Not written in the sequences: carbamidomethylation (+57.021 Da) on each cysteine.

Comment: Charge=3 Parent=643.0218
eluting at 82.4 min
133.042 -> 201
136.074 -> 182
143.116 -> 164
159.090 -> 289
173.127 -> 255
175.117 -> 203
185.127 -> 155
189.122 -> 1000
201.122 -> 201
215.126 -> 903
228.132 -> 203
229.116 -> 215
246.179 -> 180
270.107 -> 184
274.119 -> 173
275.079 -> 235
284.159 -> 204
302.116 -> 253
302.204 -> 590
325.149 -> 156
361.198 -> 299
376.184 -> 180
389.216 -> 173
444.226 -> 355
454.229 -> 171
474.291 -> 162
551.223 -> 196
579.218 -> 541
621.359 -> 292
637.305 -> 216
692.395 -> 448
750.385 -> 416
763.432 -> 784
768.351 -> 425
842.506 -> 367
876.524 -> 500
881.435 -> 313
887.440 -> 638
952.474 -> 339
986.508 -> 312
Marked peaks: 185.127 = b2, 246.179 = y2, 270.107 = PDG internal, 376.184 = FVE internal, 389.216 = AAFV internal, 454.229 = PDGLA internal, 474.291 = y4, 621.359 = y5, 692.395 = y6, 763.432 = y7, 768.351 = b8, 876.524 = y8, 881.435 = b9, 952.474 = b10
Interpretation: IAQDAPDGLAVLAAFVEVK
Estimated confidence: 99%
Alternatives: none
Modified residues: none; Chemical formula: C88H143N21O27; Mass error: -1.4 ppm; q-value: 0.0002; Source protein: Carbonic anhydrase 6 (CA6, P23280); Residues: 151-169; Species: Homo sapiens

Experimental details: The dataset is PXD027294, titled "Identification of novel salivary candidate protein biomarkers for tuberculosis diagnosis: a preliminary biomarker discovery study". Origin (species): Homo sapiens. Saliva from people presenting with symptoms suggestive of tuberculosis was profiled by label-free shotgun proteomics to find candidate diagnostic protein biomarkers. Eleven confirmed TB cases were age-matched with eleven patients with other respiratory diseases, and pooled TB and non-TB samples were also run. Experimental condition: material: saliva. The peptides come from proteins digested with trypsin. Fragmentation was carried out by HCD, with Q Exactive as the instrument.